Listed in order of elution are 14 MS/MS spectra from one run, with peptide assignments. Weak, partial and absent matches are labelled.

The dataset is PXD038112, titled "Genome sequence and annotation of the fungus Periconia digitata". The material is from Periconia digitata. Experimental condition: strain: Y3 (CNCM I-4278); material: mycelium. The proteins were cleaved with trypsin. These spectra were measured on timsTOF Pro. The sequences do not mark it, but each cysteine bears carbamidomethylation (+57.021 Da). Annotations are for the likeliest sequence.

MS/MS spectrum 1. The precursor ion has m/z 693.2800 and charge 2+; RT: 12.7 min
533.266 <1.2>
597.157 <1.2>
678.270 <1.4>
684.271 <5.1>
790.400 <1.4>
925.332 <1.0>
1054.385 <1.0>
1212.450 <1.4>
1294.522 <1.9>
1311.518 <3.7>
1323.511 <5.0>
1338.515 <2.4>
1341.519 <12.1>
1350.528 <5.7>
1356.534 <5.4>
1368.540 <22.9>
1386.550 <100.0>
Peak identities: 533.266 = y5, 790.400 = y8, 1212.450 = y11-NH3, 1311.518 = y12-NH3, 684.271 = p-H2O++
Proposed peptide: GVQEESGLAETGR, carrying an iron(III) ion in place of three protons (+52.911 Da) at an undetermined site - 40%
Precursor neutral mass: 1384.545 Da

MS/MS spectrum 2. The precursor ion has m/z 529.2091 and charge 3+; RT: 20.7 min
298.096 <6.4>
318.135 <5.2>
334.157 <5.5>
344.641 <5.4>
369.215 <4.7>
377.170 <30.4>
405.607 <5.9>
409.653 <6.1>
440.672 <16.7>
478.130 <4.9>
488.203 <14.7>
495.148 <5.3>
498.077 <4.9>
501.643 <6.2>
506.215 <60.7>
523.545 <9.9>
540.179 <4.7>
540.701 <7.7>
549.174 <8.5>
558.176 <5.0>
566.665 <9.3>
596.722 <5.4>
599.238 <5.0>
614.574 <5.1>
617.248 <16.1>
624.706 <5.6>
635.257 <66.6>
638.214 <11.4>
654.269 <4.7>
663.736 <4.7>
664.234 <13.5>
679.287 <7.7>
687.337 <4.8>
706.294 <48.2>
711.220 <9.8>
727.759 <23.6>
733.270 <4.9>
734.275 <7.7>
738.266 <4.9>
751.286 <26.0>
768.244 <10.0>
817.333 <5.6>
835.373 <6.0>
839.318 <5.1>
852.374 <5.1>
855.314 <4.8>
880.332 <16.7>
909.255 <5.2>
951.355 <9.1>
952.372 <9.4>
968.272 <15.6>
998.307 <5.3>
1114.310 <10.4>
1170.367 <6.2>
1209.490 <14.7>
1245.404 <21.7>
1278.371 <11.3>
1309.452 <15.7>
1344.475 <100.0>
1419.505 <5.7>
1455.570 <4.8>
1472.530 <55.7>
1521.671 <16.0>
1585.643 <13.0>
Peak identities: 506.215 = y4, 635.257 = y5, 318.135 = y5++, 706.294 = y6, 566.665 = y9++, 1245.404 = y10, 1344.475 = y11, 1472.530 = y12, 880.332 = b7, 951.355 = b8, 488.203 = y4-H2O, 617.248 = y5-H2O, 1114.310 = y9-H2O, 663.736 = y11-H2O++, 664.234 = y11-NH3++, 727.759 = y12-H2O++, 523.545 = p-NH3+++
Proposed peptide: IQVLEDEAEESDR + an iron(III) ion in place of three protons (+52.911 Da) (site open) - 90%
Precursor neutral mass: 1584.605 Da

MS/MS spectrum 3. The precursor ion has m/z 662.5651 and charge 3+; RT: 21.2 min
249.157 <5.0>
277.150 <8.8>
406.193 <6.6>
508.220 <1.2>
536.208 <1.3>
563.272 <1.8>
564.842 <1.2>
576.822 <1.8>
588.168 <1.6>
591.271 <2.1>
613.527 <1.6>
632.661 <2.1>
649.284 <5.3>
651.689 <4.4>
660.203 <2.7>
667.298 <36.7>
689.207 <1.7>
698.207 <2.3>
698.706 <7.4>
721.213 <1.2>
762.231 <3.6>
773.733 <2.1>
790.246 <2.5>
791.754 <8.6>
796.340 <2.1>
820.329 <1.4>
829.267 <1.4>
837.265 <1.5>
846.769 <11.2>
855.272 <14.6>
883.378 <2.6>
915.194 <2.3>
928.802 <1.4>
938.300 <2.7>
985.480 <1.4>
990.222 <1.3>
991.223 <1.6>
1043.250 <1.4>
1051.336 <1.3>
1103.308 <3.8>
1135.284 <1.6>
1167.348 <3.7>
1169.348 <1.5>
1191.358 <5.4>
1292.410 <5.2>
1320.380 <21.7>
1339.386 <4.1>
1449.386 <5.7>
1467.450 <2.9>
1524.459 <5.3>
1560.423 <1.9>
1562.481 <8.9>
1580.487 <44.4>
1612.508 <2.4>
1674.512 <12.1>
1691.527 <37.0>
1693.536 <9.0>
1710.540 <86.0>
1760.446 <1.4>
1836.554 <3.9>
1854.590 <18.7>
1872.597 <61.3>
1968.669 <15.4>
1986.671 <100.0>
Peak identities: 667.298 = y6, 796.340 = y7, 883.378 = y8, 1051.336 = y9, 698.207 = y13++, 762.231 = y15++, 1580.487 = y16, 855.272 = y17++, 1872.597 = y18, 277.150 = b2, 406.193 = b3, 591.271 = b6, 820.329 = b9, 1103.308 = b11, 1854.590 = b18, 649.284 = y6-H2O, 1320.380 = y12-H2O, 689.207 = y13-H2O++, 1562.481 = y16-H2O, 1691.527 = y17-H2O, 1836.554 = b18-H2O, 249.157 = a2, 536.208 = internal PGHDE
Proposed peptide: LYEGGAGGDDDSEPGHDEL + an iron(III) ion in place of three protons (+52.911 Da) (site open) - 90%
Precursor neutral mass: 1984.673 Da

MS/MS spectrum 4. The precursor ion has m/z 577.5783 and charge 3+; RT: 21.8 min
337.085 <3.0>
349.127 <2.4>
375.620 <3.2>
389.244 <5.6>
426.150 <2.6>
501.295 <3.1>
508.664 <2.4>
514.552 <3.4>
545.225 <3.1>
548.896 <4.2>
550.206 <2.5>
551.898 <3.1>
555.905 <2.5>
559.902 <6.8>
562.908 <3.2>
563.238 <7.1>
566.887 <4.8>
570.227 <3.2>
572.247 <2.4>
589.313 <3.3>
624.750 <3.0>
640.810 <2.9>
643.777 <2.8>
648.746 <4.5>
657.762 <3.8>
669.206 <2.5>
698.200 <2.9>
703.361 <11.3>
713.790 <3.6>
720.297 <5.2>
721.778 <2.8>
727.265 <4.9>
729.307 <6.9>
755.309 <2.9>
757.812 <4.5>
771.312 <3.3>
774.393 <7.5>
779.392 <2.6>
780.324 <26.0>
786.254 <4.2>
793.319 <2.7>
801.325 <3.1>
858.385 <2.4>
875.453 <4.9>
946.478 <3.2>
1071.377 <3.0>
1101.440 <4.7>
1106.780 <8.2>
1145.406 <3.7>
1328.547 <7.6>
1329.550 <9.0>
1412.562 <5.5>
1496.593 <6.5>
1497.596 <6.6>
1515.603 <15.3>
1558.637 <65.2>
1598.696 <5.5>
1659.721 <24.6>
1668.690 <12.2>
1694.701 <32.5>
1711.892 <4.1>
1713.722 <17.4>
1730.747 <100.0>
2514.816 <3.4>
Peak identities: 389.244 = y3, 589.313 = y5, 703.361 = y6, 774.393 = y7, 875.453 = y8, 946.478 = y9, 1328.547 = y12, 729.307 = y13++, 1558.637 = y14, 1659.721 = y15, 720.297 = y13-H2O++, 771.312 = y14-NH3++, 1329.550 = y12 M+1
Proposed peptide: ATTEESLATANAELEK with an iron(III) ion in place of three protons (+52.911 Da) (unlocalised) - 90%
Precursor neutral mass: 1729.713 Da

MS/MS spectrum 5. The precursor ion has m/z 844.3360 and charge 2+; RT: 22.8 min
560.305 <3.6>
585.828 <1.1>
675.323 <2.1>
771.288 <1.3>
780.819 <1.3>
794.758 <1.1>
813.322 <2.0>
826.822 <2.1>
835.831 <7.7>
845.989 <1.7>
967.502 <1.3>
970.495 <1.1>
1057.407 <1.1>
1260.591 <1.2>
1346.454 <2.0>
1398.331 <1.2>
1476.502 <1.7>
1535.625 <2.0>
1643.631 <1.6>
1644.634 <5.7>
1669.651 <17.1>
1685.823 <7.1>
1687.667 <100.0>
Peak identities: 560.305 = y5, 675.323 = y6, 1057.407 = y9, 1346.454 = y11, 835.831 = p-NH3++, 1687.667 = p
Proposed peptide: VIEECDTIDGIQDK + an iron(III) ion in place of three protons (+52.911 Da) (site open) - 40%
Precursor neutral mass: 1686.657 Da

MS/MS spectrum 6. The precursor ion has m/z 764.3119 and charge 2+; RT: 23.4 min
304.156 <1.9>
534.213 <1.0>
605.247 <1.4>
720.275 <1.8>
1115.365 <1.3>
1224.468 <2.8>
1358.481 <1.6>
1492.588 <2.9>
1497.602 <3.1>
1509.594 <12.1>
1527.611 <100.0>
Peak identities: 304.156 = y2, 534.213 = y4, 605.247 = y5, 1115.365 = y10, 1224.468 = b12, 720.275 = y13-NH3++
Proposed peptide: AVLESVGVDADDER plus an iron(III) ion in place of three protons (+52.911 Da), site not determined - 40%
Precursor neutral mass: 1526.609 Da

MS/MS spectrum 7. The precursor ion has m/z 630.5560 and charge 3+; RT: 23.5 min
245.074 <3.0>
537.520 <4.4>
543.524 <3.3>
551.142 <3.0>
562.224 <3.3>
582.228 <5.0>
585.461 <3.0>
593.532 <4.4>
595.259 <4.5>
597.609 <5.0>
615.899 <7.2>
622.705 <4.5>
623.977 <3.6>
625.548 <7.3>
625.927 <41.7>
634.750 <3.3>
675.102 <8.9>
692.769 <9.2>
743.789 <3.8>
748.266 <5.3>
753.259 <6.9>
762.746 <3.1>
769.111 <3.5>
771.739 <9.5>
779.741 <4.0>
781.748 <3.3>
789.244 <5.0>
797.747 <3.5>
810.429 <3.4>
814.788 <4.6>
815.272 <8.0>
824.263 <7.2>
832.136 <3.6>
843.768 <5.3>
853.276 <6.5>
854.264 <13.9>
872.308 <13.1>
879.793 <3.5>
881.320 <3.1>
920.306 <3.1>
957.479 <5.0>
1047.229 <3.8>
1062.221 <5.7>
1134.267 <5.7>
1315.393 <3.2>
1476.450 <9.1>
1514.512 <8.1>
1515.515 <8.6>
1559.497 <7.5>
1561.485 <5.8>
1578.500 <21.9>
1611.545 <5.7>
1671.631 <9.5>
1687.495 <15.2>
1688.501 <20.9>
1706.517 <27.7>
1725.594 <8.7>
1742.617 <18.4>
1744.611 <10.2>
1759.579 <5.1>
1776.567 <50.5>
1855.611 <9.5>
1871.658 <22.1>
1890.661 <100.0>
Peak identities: 1062.221 = y8, 1476.450 = y12, 1776.567 = y15, 957.479 = b9, 1742.617 = b15, 245.074 = y2-H2O, 1559.497 = y13-H2O, 1688.501 = y14-NH3, 1759.579 = y15-NH3, 810.429 = b8-H2O, 1725.594 = b15-NH3
Proposed peptide: IAQTTLEAEEEDEDDE with an iron(III) ion in place of three protons (+52.911 Da) (unlocalised) - 35%
Precursor neutral mass: 1888.646 Da

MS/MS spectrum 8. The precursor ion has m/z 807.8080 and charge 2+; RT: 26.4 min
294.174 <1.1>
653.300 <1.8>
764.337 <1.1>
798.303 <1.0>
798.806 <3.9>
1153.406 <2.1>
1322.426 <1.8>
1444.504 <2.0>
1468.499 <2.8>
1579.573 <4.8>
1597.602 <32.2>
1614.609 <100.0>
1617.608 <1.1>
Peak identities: 653.300 = y6, 1444.504 = y12, 1468.499 = b13, 798.806 = p-H2O++, 1614.609 = p
Proposed peptide: VAYEGPYEGNGMFK and an iron(III) ion in place of three protons (+52.911 Da), position not fixed by the fragments - 40%
Precursor neutral mass: 1613.601 Da

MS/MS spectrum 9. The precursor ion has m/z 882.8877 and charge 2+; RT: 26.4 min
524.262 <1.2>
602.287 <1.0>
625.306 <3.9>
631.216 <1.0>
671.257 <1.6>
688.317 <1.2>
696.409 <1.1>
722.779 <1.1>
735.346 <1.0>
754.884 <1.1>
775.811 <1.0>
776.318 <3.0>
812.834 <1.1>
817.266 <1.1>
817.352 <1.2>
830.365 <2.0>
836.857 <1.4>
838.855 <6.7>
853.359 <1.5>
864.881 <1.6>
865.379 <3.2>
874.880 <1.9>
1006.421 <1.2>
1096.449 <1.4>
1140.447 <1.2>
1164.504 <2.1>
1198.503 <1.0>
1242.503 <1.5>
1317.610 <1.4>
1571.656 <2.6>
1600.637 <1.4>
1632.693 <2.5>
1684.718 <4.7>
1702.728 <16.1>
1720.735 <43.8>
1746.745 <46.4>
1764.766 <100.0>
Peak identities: 524.262 = y4, 625.306 = y5, 1006.421 = y8, 1164.504 = y10, 775.811 = y14++, 688.317 = b7, 1140.447 = b11, 817.352 = y15-H2O++, 1600.637 = b15-H2O
Proposed peptide: LTEEGASADEITTFEK with an aluminium ion in place of three protons (+23.958 Da); the site is not settled - 40%
Precursor neutral mass: 1763.761 Da

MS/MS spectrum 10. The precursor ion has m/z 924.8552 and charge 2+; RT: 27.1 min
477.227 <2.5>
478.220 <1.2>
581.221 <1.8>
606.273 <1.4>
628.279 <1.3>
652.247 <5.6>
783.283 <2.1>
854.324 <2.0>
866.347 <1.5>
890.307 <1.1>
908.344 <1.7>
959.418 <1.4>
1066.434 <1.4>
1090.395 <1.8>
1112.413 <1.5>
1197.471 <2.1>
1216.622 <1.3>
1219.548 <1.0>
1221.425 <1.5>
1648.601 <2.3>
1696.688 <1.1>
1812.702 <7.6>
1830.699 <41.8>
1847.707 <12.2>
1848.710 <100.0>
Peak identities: 477.227 = y4, 606.273 = y5, 866.347 = y7, 1066.434 = y9, 1197.471 = y10, 581.221 = b5, 652.247 = b6, 783.283 = b7, 854.324 = b8, 1112.413 = b10, 1848.710 = p
Proposed peptide: EALNEAMAEEMESNEK plus an aluminium ion in place of three protons (+23.958 Da), site not determined - 40%
Precursor neutral mass: 1847.696 Da

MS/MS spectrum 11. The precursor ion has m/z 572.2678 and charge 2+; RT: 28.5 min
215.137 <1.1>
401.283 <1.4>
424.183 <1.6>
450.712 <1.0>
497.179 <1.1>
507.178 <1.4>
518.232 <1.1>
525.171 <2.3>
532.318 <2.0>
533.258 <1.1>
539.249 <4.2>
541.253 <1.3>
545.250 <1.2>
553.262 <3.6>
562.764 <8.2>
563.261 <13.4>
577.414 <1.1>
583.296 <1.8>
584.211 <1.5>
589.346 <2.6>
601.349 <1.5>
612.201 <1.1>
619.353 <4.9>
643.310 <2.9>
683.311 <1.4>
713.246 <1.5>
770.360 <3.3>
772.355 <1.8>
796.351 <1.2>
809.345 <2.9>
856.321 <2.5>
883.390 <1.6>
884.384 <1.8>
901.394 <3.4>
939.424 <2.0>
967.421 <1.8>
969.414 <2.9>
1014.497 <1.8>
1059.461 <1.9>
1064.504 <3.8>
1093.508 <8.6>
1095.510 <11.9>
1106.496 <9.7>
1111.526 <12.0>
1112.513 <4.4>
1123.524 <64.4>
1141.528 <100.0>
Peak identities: 401.283 = y3, 532.318 = y4, 619.353 = y5, 772.355 = y6, 901.394 = y7, 1014.497 = y8, 525.171 = b4, 612.201 = b5, 856.321 = b7, 969.414 = b8, 601.349 = y5-H2O, 883.390 = y7-H2O, 884.384 = y7-NH3, 215.137 = a2, 497.179 = a4, 584.211 = a5, 563.261 = p-H2O++
Proposed peptide: ELEESMLLR with an aluminium ion in place of three protons (+23.958 Da); the site is not settled - 40%
Precursor neutral mass: 1142.521 Da

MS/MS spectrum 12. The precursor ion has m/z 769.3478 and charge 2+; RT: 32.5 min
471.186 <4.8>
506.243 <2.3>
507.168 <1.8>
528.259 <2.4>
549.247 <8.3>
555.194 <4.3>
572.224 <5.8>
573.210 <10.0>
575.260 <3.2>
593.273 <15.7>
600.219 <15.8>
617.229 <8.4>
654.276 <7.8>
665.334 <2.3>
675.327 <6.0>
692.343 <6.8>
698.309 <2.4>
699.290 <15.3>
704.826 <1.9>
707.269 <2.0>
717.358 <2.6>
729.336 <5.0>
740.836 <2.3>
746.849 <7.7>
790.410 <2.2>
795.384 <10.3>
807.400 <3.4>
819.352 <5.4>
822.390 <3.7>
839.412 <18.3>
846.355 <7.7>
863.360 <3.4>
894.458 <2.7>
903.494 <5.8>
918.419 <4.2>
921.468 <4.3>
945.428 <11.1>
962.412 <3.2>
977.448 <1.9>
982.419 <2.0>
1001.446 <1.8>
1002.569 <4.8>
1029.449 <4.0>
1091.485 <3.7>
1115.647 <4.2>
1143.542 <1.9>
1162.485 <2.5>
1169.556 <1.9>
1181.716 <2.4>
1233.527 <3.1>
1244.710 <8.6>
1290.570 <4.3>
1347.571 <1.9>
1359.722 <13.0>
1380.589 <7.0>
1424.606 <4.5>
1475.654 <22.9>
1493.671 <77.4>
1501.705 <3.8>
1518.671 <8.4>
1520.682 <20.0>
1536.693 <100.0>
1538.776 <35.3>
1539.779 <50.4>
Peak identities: 506.243 = y4, 593.273 = y5, 692.343 = y6, 839.412 = y7, 1091.485 = y9, 1424.606 = y12, 600.219 = b5, 699.290 = b6, 846.355 = b7, 945.428 = b8, 575.260 = y5-H2O, 675.327 = y6-NH3, 822.390 = y7-NH3, 921.468 = y8-NH3, 572.224 = a5
Proposed peptide: LFADEVFVSEETK with an aluminium ion in place of three protons (+23.958 Da); the site is not settled - 90%
Precursor neutral mass: 1536.681 Da

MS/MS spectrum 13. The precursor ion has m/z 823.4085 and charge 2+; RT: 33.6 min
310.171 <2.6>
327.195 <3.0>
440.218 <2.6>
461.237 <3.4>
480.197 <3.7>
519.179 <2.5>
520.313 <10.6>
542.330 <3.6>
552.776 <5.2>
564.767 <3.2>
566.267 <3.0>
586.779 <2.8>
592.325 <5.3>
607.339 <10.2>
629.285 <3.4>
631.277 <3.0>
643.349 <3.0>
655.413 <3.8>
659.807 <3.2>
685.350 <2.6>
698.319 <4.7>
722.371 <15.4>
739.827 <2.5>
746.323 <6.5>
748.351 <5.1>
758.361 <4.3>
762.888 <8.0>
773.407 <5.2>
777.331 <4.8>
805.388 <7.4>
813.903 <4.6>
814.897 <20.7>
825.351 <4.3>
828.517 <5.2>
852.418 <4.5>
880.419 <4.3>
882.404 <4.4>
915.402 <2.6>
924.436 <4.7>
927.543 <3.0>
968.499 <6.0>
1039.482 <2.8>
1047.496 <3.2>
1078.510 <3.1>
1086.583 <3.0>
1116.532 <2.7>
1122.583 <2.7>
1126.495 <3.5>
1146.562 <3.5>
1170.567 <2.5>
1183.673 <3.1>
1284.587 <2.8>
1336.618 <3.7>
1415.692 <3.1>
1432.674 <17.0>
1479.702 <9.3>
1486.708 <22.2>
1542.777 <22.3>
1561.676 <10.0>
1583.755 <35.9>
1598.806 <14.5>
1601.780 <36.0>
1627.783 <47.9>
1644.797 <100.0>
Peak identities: 310.171 = y2, 520.313 = y4, 607.339 = y5, 722.371 = y6, 968.499 = y8, 1432.674 = y12, 327.195 = b3, 480.197 = b4, 825.351 = b7, 924.436 = b8, 1039.482 = b9, 1126.495 = b10, 1336.618 = b12, 1415.692 = y12-NH3, 814.897 = p-NH3++
Proposed peptide: NVIEPTFVDSPLYK with an aluminium ion in place of three protons (+23.958 Da); the site is not settled - 90%
Precursor neutral mass: 1644.802 Da

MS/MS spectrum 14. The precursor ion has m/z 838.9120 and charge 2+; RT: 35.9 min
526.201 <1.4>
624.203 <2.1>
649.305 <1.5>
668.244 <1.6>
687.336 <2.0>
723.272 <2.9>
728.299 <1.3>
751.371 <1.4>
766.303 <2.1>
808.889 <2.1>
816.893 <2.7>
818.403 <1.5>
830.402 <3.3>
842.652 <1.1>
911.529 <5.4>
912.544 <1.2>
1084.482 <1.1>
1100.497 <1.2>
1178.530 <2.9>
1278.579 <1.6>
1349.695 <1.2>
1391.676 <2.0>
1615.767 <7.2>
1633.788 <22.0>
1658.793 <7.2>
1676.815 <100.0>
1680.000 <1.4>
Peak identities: 911.529 = y9, 1178.530 = y11, 766.303 = b7, 687.336 = y13-NH3++, 751.371 = y14-NH3++, 830.402 = p-NH3++, 1676.815 = p
Proposed peptide: TGQIVDVPVGEALLGR + an iron(III) ion in place of three protons (+52.911 Da) (site open) - 25%
Precursor neutral mass: 1675.809 Da